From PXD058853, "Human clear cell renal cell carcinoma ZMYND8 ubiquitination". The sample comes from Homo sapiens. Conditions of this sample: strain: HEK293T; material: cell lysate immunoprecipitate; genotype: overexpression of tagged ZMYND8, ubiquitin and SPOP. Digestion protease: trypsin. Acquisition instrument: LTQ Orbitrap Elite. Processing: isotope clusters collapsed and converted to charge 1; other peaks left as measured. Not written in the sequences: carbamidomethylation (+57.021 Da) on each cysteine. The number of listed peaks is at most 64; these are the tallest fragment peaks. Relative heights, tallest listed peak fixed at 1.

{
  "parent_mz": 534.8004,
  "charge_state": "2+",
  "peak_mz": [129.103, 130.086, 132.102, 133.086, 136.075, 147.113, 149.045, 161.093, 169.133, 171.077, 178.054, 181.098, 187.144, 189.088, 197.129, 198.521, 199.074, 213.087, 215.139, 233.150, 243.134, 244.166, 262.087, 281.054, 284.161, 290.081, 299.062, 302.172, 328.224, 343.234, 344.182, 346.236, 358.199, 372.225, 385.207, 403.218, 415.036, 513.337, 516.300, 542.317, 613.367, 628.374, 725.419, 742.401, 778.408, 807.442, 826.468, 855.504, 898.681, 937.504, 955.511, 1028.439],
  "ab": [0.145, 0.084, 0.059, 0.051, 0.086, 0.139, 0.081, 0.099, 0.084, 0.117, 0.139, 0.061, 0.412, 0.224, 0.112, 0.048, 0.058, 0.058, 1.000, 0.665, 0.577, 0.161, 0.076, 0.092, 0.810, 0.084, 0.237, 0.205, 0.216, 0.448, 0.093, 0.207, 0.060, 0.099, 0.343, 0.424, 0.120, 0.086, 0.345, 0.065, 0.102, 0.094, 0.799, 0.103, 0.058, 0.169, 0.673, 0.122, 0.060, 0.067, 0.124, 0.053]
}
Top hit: IETPDGIPVK - 99%
Mods: none | Molecular formula: C48H81N11O16 | Calculated monoisotopic mass: 1067.5863 Da | Precursor mass error: -0.0 ppm | Matched intensity: 40% | Bond coverage: 7 of 9 | Cleavage: one end was not made by the enzyme
What each peak is: {"147.113": "y(1) +K", "343.234": "y(3) +PV", "513.337": "y(5) +GI", "628.374": "y(6) +D", "725.419": "y(7) +P", "826.468": "y(8) +T", "955.511": "y(9) +E", "243.134": "b(2) +IE", "344.182": "b(3) +T", "129.103": "y(1)-H2O", "130.086": "y(1)-NH3", "937.504": "y(9)-H2O", "215.139": "a(2)"}